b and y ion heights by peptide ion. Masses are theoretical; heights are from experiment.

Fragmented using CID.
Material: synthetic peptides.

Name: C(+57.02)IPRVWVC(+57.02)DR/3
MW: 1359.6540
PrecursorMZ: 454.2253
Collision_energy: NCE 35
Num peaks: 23
175.12 20 y1
225.59 18 y3²⁺
264.14 4 b4²⁺
274.12 110 b2
275.13 20 y4²⁺
290.15 4 y2
313.68 4 b5²⁺
368.17 12 y5²⁺
371.17 4 b3
406.72 24 b6²⁺
450.18 10 y3
527.28 4 b4
536.26 5 b8²⁺
544.28 999 y8²⁺
549.24 32 y4
593.78 7 b9²⁺
600.82 6 y9²⁺
626.34 5 b5
735.32 5 y5
812.42 5 b6
834.39 2 y6
911.49 2 b7
1087.55 1 y8

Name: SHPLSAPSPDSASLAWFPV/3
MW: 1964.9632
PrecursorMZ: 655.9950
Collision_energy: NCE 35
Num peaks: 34
215.14 816 y2
225.10 18 b2
297.16 1 b6²⁺
362.21 329 y3
389.20 21 b8²⁺
435.24 3 b4
437.72 9 b9²⁺
495.24 37 b10²⁺
522.27 17 b5
548.29 136 y4
574.27 244 b12²⁺
593.30 132 b6
617.79 262 b13²⁺
619.32 219 y5
674.33 284 b14²⁺
690.36 2 b7
709.85 456 b15²⁺
732.41 70 y6
777.39 111 b8
802.89 999 b16²⁺
819.44 117 y7
874.44 7 b9
890.48 37 y8
924.95 57 b18²⁺
939.97 4 y18²⁺
977.51 16 y9
989.47 11 b10
1076.50 2 b11
1092.54 5 y10
1147.54 2 b12
1189.59 16 y11
1276.62 5 y12
1347.65 1 b14
1418.69 1 b15

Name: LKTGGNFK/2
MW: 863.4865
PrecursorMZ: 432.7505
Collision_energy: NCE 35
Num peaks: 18
147.11 242 y1
229.14 22 b5²⁺
233.13 15 y4²⁺
242.19 52 b2
286.16 13 b6²⁺
294.18 5 y2
312.16 4 y6²⁺
343.23 28 b3
359.70 53 b7²⁺
376.21 125 y7²⁺
400.26 92 b4
457.28 116 b5
465.25 5 y4
522.27 55 y5
571.32 18 b6
623.31 199 y6
718.39 999 b7
751.41 45 y7

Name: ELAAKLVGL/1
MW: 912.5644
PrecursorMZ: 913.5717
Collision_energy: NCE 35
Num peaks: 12
288.19 1 y3
314.17 29 b3
385.21 56 b4
401.28 3 y4
513.30 99 b5
529.37 56 y5
600.41 49 y6
626.39 349 b6
671.45 34 y7
725.46 999 b7
782.48 299 b8
784.53 24 y8

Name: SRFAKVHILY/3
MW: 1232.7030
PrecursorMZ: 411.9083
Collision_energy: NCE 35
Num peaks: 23
182.08 179 y1
196.11 1 b3²⁺
231.63 1 b4²⁺
244.14 5 b2
295.17 57 y2
322.69 1 y5²⁺
345.21 8 b6²⁺
386.74 2 y6²⁺
391.21 10 b3
408.25 1 y3
422.26 1 y7²⁺
462.25 19 b4
470.28 345 b8²⁺
495.79 5 y8²⁺
526.82 999 b9²⁺
545.31 2 y4
573.84 1 y9²⁺
590.34 5 b5
644.38 3 y5
689.41 3 b6
772.47 1 y6
826.47 1 b7
939.55 1 b8

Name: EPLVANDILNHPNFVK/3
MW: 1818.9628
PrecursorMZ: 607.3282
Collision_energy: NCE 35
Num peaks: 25
227.10 1 b2
246.18 1 y2
340.19 1 b3
371.21 2 y6²⁺
393.25 118 y3
428.23 7 y7²⁺
439.26 1 b4
484.77 6 y8²⁺
510.29 1 b5
541.31 13 y9²⁺
598.82 21 y10²⁺
624.34 1 b6
655.85 224 y11²⁺
691.36 999 y12²⁺
739.36 1 b7
740.90 102 y13²⁺
741.40 102 y6
797.44 72 y14²⁺
837.44 1 b15²⁺
845.97 1 y15²⁺
852.45 1 b8
855.45 1 y7
968.53 1 y8
1196.64 1 y10
1310.69 1 y11

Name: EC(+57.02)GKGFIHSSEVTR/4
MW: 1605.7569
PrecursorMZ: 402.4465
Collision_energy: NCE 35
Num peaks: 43
138.59 16 y2²⁺
175.12 68 y1
188.12 129 y3²⁺
238.10 31 b4²⁺
252.64 13 y4²⁺
272.47 310 y7³⁺
276.17 999 y2
290.08 20 b2
296.16 9 y5²⁺
310.17 30 y8³⁺
339.49 37 b9³⁺
339.67 37 y6²⁺
340.15 34 b6²⁺
347.10 37 b3
359.19 77 y9³⁺
368.50 56 b10³⁺
375.24 500 y3
396.69 181 b7²⁺
408.20 38 y7²⁺
411.52 19 b11³⁺
420.89 240 y11³⁺
439.90 13 y12³⁺
444.54 24 b12³⁺
464.75 396 y8²⁺
475.20 37 b4
478.22 72 b13³⁺
493.25 118 y13³⁺
504.28 211 y4
508.73 30 b9²⁺
532.22 31 b5
538.28 141 y9²⁺
566.79 184 y10²⁺
591.31 21 y5
616.77 26 b11²⁺
659.35 11 y12²⁺
666.31 9 b12²⁺
678.34 21 y6
679.29 10 b6
716.83 3 b13²⁺
739.36 1 y13²⁺
815.40 3 y7
929.43 3 b8
1103.49 1 b10

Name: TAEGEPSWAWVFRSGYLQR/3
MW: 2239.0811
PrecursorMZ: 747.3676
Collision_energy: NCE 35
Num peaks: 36
290.17 8 y4²⁺
302.13 21 b3
303.18 5 y2
359.16 19 b4
362.19 5 y6²⁺
416.26 11 y3
440.24 16 y7²⁺
488.20 80 b5
513.78 23 y8²⁺
563.31 34 y9²⁺
579.32 8 y4
585.25 53 b6
636.35 11 y5
656.35 20 y10²⁺
672.28 49 b7
691.87 58 y11²⁺
723.38 21 y6
759.36 8 b13²⁺
784.91 17 y12²⁺
802.88 12 b14²⁺
828.43 24 y13²⁺
831.39 10 b15²⁺
858.36 16 b8
876.95 999 y14²⁺
879.48 59 y7
912.92 9 b16²⁺
929.40 13 b9
969.46 13 b17²⁺
969.98 401 y16²⁺
1026.55 25 y8
1034.51 519 y17²⁺
1070.02 7 y18²⁺
1115.48 3 b10
1214.55 5 b11
1311.70 2 y10
1382.73 2 y11

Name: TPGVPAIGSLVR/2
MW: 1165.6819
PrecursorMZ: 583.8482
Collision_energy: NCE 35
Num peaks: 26
175.12 3 y1
199.11 30 b2
256.13 76 b3
274.19 3 y2
355.20 264 b4
358.23 2 y7²⁺
387.27 3 y3
406.75 86 y8²⁺
452.25 3 b5
456.29 4 y9²⁺
474.30 6 y4
484.80 3 y10²⁺
523.29 6 b6
531.32 34 y5
533.32 57 y11²⁺
636.37 16 b7
644.41 20 y6
693.39 2 b8
715.45 13 y7
780.43 1 b9
812.50 999 y8
893.51 2 b10
911.57 7 y9
968.59 40 y10
992.58 6 b11
1065.64 1 y11

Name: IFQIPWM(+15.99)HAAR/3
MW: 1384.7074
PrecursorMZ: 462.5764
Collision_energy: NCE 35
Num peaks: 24
159.10 5 y3²⁺
175.12 7 y1
246.16 5 y2
261.16 260 b2
301.15 4 y5²⁺
317.19 5 y3
389.22 182 b3
394.19 16 y6²⁺
442.71 493 y7²⁺
454.25 43 y4
499.26 556 y8²⁺
502.30 89 b4
535.27 6 b8²⁺
563.28 999 y9²⁺
570.79 3 b9²⁺
599.36 4 b5
601.29 7 y5
606.31 3 b10²⁺
636.82 385 y10²⁺
785.43 2 b6
787.37 5 y6
884.42 75 y7
932.47 1 b7
997.50 2 y8

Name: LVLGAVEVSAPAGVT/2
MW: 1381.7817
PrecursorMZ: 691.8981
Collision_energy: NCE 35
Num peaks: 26
213.16 7 b2
219.13 12 y2
276.16 14 y3
326.24 45 b3
347.19 7 y4
383.27 27 b4
444.25 611 y5
454.30 126 b5
515.28 233 y6
553.37 481 b6
602.31 523 y7
682.41 657 b7
701.38 165 y8
781.48 999 b8
830.43 339 y9
868.51 309 b9
929.49 84 y10
939.55 611 b10
1000.53 39 y11
1036.60 9 b11
1057.55 44 y12
1107.64 80 b12
1164.66 561 b13
1170.64 11 y13
1263.73 53 b14
1269.70 37 y14